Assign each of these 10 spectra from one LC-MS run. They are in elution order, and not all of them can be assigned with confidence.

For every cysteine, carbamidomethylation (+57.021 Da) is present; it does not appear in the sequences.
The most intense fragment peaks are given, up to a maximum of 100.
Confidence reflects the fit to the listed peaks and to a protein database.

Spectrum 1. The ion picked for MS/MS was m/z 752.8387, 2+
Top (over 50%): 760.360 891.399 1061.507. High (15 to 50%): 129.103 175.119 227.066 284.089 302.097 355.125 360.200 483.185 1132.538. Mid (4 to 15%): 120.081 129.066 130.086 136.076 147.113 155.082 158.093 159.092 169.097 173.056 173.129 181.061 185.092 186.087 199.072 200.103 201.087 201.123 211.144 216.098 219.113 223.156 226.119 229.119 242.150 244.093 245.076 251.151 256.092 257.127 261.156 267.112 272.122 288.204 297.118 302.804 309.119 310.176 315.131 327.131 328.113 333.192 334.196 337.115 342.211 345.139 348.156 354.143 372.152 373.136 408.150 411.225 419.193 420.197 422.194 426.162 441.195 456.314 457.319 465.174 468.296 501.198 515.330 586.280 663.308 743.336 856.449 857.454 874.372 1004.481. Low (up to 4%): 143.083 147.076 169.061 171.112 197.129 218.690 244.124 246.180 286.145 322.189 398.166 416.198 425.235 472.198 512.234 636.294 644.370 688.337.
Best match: EN(deam)GAAGIMPSSEGQR (high)
Peak labels:
760.360	y7
891.399	y8
1061.507	y10
175.119	y1
355.125	b4-H2O
227.066	b2-H2O
360.200	y3
1132.538	y11
483.185	b6-H2O
284.089	b3-H2O
302.097	b3
426.162	b5-H2O
244.093	int. N(deam)GA
1004.481	y9
743.336	y7-NH3
373.136	b4
663.308	y6
242.150	int. AGI
501.198	b6
186.087	int. GQ
874.372	y8-NH3
173.056	int. N(deam)G
315.131	int. EGQ
185.092	int. PS
158.093	y1-NH3
200.103	int. GAA
129.066	int. GA
345.139	a4
257.127	int. GAAG
245.076	b2
297.118	int. EGQ-H2O
272.122	int. PSS
143.083	int. AA
171.112	int. GI

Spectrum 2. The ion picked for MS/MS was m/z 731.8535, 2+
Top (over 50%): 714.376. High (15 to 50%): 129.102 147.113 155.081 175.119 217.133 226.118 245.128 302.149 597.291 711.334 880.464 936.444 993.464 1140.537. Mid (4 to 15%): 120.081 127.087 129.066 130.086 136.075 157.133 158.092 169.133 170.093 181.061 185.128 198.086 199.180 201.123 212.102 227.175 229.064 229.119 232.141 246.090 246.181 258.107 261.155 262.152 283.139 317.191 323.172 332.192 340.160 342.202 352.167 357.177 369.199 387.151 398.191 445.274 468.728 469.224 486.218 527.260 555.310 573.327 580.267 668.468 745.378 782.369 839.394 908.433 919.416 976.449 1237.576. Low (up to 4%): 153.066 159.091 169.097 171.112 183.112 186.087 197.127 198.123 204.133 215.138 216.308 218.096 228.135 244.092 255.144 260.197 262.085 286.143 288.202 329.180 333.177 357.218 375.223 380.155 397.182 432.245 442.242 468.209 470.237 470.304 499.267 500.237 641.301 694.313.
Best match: (+26)-AGAPFGPGANPMHGR (fairly high)
Peak labels:
217.133	int. PF-CO
936.444	y9
993.464	y10
155.081	b2
597.291	y5
226.118	b3
302.149	int. PFG
175.119	y1
711.334	y6
1140.537	y11
245.128	int. PF
127.087	a2
232.141	y2
120.081	imm(F)
369.199	y3
839.394	y8
1237.576	y12
323.172	b4
340.160	int. PGAN
782.369	y7
129.066	int. GA
468.728	y9^2
580.267	y5-NH3
158.092	y1-NH3
919.416	y9-NH3
527.260	b6
352.167	y3-NH3
283.139	int. ANP
976.449	y10-NH3
212.102	int. NP
442.242	a5
694.313	y6-NH3
470.237	b5
500.237	y4
499.267	a6
186.087	int. AN
198.123	a3
169.097	int. AP

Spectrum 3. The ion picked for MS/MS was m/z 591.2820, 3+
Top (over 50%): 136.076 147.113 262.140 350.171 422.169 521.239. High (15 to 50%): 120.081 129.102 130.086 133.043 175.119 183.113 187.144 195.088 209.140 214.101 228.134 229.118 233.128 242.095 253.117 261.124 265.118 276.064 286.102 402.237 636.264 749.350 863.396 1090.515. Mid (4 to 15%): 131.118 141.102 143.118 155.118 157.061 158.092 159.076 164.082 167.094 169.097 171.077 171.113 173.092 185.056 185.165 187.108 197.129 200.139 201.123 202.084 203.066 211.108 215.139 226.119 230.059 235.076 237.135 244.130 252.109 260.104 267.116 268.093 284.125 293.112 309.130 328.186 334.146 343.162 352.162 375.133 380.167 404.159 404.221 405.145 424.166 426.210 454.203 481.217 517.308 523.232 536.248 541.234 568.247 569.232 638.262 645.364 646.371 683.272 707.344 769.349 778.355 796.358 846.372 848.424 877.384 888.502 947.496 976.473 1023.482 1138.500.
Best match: IN(deam)STAGHNLNLDVCDK (fairly high)
Peak labels:
422.169	y3
147.113	y1
521.239	y4
262.140	y2
129.102	y1-H2O
130.086	y1-NH3
261.124	y4^2
636.264	y5
863.396	y7
229.118	b2
1090.515	y9
133.043	imm(C(cam))
749.350	y6
976.473	y8
201.123	a2
796.358	b8
343.162	int. NLD
244.130	y2-H2O
404.159	y3-H2O
211.108	b2-H2O
375.133	int. DVC
309.130	int. GHN
1023.482	b10
405.145	y3-NH3
380.167	int. AGHN
846.372	y7-NH3
328.186	int. LDV
778.355	b8-H2O

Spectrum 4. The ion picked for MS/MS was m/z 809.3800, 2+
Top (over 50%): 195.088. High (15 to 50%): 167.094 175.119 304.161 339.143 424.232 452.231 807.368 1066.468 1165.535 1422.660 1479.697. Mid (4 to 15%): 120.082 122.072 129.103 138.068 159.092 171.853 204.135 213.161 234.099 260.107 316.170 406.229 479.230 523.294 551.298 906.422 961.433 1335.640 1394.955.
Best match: HGSGIVCVCITEER with an M+1 precursor (high)
Peak labels:
195.088	b2
1479.697	y13
175.119	y1
304.161	y2
424.232	a5
1165.535	y9
452.231	b5
1422.660	y12
339.143	b4
1066.468	y8
167.094	a2
807.368	y6
1335.640	y11
551.298	b6
260.107	int. VC
213.161	int. IV

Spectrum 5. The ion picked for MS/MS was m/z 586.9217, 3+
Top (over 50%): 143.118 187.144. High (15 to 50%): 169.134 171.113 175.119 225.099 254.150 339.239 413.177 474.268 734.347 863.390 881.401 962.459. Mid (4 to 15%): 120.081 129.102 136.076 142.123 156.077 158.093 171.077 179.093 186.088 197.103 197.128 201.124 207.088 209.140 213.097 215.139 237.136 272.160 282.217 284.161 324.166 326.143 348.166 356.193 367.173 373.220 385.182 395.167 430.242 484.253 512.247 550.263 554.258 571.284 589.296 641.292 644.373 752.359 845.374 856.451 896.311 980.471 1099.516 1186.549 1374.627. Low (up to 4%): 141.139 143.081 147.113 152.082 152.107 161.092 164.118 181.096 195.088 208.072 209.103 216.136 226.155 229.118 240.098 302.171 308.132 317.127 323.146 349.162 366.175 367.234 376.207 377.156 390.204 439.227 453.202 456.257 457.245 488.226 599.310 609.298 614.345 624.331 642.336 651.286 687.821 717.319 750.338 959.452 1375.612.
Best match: AHNDNDGGDLVYFQGH (medium)
Peak labels:
136.076	imm(Y)
156.077	y1
120.081	imm(F)
213.097	y2
896.311	b9
209.103	b2
651.286	y5
488.226	y4
323.146	b3
195.088	y2-H2O

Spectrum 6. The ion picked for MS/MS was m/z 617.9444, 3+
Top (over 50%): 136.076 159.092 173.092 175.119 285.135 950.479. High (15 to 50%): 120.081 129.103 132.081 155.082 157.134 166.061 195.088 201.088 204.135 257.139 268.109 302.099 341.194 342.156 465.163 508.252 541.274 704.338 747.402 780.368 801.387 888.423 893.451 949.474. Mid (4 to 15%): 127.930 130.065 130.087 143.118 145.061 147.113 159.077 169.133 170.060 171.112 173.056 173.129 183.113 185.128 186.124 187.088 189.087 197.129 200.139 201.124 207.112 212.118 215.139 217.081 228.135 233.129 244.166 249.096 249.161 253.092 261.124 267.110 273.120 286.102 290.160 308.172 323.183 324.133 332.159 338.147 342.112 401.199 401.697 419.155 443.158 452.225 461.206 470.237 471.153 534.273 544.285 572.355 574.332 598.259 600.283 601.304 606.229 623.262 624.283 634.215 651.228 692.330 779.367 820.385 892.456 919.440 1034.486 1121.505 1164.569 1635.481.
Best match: AEWN(deam)GEYISPYAEHGK (fairly high)
Peak labels:
159.092	imm(W)
136.076	imm(Y)
173.092	a2
341.194	y3
801.387	y7
302.099	int. N(deam)GE
888.423	y8
129.103	y1-H2O
201.088	b2
541.274	y5
704.338	y6
204.135	y2
465.163	int. N(deam)GEY
147.113	y1
470.237	y4
130.087	y1-NH3
323.183	y3-H2O
598.259	int. PYAEH
332.159	int. PYA
461.206	int. PYAE
452.225	y4-H2O
338.147	int. AEH
186.124	y2-H2O
324.133	int. EHG
1164.569	y10
401.199	y7^2

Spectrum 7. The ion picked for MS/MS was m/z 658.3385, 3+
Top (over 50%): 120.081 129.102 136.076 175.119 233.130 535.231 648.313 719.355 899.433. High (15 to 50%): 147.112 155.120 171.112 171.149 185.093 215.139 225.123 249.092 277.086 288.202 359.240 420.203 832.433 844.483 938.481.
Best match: KALVEAN(deam)GDIELAIDNMR (fairly high)
Peak labels:
175.119	y1
719.355	y6
648.313	y5
535.231	y4
420.203	y3
832.433	y7

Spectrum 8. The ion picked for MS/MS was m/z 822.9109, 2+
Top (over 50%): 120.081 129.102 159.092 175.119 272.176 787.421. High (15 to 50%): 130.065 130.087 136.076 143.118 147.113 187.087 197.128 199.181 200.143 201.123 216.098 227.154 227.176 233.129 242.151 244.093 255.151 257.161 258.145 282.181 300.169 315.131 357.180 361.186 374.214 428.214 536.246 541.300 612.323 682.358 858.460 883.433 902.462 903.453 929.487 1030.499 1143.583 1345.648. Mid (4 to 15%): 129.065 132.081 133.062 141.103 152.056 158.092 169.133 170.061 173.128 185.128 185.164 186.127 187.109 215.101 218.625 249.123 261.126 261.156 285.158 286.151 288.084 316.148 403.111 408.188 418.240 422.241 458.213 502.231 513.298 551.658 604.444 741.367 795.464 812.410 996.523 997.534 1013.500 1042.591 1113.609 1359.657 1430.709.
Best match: WISDLQN(deam)GGWLAQR (high)
Peak labels:
272.176	a2
787.421	y7
175.119	y1
159.092	imm(W)
902.462	y8
1345.648	y12
1143.583	y10
1030.499	y9
374.214	y3
300.169	b2
502.231	b4
158.092	y1-NH3
316.148	int. ISD
286.151	y2-NH3

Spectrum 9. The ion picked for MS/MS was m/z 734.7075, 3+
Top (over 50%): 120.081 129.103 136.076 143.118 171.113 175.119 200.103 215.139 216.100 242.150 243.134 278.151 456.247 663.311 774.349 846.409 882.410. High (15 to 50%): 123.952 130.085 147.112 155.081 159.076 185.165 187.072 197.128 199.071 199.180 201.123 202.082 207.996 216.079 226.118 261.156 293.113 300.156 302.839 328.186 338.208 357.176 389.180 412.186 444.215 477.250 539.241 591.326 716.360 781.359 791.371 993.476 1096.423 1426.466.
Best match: AGLVDILGTN(deam)GVSNVQGEAQMK (medium); else AGLVDILGTNGVSN(deam)VQGEAQMK (very low)
Peak labels for the first candidate:
663.311	y6
774.349	y7-NH3
242.150	b3
129.103	y1-H2O
456.247	b5
278.151	y2
147.112	y1
477.250	y4
130.085	y1-NH3
328.186	int. LVD
791.371	y7
389.180	y3-NH3

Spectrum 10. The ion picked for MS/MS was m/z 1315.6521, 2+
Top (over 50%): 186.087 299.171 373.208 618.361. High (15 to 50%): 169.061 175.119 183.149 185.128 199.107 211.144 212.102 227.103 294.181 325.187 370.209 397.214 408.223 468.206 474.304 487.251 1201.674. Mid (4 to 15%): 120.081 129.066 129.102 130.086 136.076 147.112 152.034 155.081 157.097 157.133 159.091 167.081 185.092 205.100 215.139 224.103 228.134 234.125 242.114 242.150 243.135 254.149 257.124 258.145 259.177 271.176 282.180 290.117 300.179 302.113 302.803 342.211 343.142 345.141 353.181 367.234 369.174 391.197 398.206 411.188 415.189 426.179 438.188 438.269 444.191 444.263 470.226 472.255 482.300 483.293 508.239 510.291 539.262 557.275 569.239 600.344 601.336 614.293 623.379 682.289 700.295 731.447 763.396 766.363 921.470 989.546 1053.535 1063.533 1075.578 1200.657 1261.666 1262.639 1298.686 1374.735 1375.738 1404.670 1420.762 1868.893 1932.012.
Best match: TMGPSPEPNMTILWSEQLPINFK (fairly high)
Peak labels:
618.361	y5
408.223	y3
294.181	y2
147.112	y1
391.197	y3-NH3
601.336	y5-NH3
129.102	y1-H2O
1075.578	y9
159.091	imm(W)
1261.666	y10
731.447	y6
1375.738	y11 iso1
130.086	y1-NH3
120.081	imm(F)
290.117	b3
1374.735	y11
700.295	b7
205.100	a2
682.289	b7-H2O

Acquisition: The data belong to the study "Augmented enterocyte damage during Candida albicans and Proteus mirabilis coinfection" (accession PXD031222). The study's record names Candida albicans and Proteus mirabilis HI4320. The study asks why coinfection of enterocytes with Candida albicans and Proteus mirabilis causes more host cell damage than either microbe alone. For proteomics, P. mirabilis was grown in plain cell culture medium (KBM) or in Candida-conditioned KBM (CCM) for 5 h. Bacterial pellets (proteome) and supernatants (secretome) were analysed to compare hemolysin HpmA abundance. Enzyme used for proteolysis: trypsin. Instrument of acquisition: Q Exactive HF.